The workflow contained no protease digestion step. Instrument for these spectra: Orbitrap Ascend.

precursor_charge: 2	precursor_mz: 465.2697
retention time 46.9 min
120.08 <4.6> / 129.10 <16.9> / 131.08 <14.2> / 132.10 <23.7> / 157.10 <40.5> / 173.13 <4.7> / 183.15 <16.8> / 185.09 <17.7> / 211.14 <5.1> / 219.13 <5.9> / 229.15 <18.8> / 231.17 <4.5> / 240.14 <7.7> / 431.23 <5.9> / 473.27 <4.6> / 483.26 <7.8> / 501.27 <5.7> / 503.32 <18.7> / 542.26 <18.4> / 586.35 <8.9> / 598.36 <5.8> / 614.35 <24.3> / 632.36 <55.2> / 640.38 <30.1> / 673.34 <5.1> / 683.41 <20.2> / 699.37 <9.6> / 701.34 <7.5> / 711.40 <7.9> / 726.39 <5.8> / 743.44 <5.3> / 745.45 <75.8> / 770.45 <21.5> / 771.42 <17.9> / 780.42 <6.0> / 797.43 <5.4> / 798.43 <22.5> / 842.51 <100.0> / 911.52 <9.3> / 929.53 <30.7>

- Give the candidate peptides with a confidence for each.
  SPIEKSGVL
Posterior probability: 99%
Other possibilities: none close

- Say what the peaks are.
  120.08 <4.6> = unknown / 129.10 <16.9> = unknown / 131.08 <14.2> = unknown / 132.10 <23.7> = y1 / 157.10 <40.5> = a2 / 173.13 <4.7> = unknown / 183.15 <16.8> = PI-CO internal / 185.09 <17.7> = b2 / 211.14 <5.1> = PI internal / 219.13 <5.9> = unknown / 229.15 <18.8> = unknown / 231.17 <4.5> = y2 / 240.14 <7.7> = unknown / 431.23 <5.9> = unknown / 473.27 <4.6> = unknown / 483.26 <7.8> = unknown / 501.27 <5.7> = unknown / 503.32 <18.7> = y5 / 542.26 <18.4> = unknown / 586.35 <8.9> = unknown / 598.36 <5.8> = unknown / 614.35 <24.3> = y6-H2O / 632.36 <55.2> = y6 / 640.38 <30.1> = unknown / 673.34 <5.1> = unknown / 683.41 <20.2> = unknown / 699.37 <9.6> = b7 / 701.34 <7.5> = unknown / 711.40 <7.9> = unknown / 726.39 <5.8> = unknown / 743.44 <5.3> = unknown / 745.45 <75.8> = y7 / 770.45 <21.5> = a8 / 771.42 <17.9> = unknown / 780.42 <6.0> = b8-H2O / 797.43 <5.4> = unknown / 798.43 <22.5> = b8 / 842.51 <100.0> = y8 / 911.52 <9.3> = unknown / 929.53 <30.7> = precursor

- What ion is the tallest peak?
  For m/z 842.51, the assignment is y8: the last 8 residues (PIEKSGVL), charge 1+.

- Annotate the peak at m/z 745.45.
  It is y7 at m/z 745.45: the last 7 residues (IEKSGVL), charge 1+.

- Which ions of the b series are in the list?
  b2, b7 and b8.